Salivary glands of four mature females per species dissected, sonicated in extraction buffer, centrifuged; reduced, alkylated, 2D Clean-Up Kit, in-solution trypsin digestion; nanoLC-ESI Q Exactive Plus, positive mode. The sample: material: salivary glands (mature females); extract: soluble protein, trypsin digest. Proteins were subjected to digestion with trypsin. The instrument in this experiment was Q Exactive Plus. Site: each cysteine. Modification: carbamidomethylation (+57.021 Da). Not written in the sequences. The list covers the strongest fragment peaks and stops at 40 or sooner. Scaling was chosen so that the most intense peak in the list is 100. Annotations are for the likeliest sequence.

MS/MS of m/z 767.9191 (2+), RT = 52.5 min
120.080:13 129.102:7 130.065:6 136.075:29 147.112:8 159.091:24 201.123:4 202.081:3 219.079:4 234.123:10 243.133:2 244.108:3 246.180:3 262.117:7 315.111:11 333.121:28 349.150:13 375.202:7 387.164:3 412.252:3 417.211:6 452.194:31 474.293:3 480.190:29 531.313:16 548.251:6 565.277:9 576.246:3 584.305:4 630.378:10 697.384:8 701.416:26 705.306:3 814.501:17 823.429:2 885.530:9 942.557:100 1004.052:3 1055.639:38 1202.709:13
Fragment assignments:
147.112 y1
246.180 y2
474.293 y4
531.313 y5
630.378 y6
701.416 y7
814.501 y8
885.530 y9
942.557 y10
1055.639 y11
1202.709 y12
219.079 b2
333.121 b3
480.190 b4
129.102 y1-H2O
315.111 b3-H2O
576.246 b5-NH3
452.194 a4
202.081 int SN
234.123 int NF-CO
262.117 int NF
349.150 int SNF
375.202 int NFI
120.080 F immonium
Call: MSNFIGAIAVGDLVK
Match confidence: firm, 99%
Error: +0.7 ppm